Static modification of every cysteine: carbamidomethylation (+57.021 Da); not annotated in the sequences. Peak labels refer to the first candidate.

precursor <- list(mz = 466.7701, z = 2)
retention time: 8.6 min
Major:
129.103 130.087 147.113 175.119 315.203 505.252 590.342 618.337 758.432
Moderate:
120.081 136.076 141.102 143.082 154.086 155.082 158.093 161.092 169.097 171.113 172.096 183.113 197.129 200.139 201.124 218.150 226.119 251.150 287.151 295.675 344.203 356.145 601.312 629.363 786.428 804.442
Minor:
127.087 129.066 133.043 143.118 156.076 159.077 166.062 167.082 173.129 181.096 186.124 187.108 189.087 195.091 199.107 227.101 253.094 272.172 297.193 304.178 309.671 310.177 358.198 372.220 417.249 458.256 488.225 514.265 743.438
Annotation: imm(F) = 120.081 | y1-H2O = 129.103 | y1-NH3 = 130.087 | PA-CO internal = 141.102 | y1 = 147.113 | PA internal = 169.097 | y2-H2O = 200.139 | y2-NH3 = 201.124 | y2 = 218.150 | b2-NH3 = 287.151 | y3-H2O = 297.193 | b2 = 304.178 | b5++ = 309.671 | y3 = 315.203 | b6++ = 358.198 | precursor-NH3++ = 458.256 | b4-NH3 = 488.225 | b4 = 505.252 | a5 = 590.342 | b5-NH3 = 601.312 | b5 = 618.337 | y6 = 629.363 | a7 = 758.432 | b7 = 786.428
Peptide candidates:
1. FRSNLPAK: 99%
PTMs: none | Molecular formula: C42H69N13O11 | Calculated mass: 931.5240 Da | Bonds covered: 5 of 7 | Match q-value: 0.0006 | Source protein: Large ribosomal subunit protein eL33 (RPL35A, P18077) | Protein positions: 88-95 | Neutral mass: 931.526 Da

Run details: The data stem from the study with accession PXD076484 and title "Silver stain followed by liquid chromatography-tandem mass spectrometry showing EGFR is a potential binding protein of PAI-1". Sample from Homo sapiens. The sample: strain: Panc-1; material: pancreatic ductal adenocarcinoma cells; treatment: pull-down with bait Flag-PAI-1; extract: anti-Flag immunoprecipitate. Proteolysis was carried out with trypsin. The spectra come from Q Exactive Plus, and fragmentation was by HCD.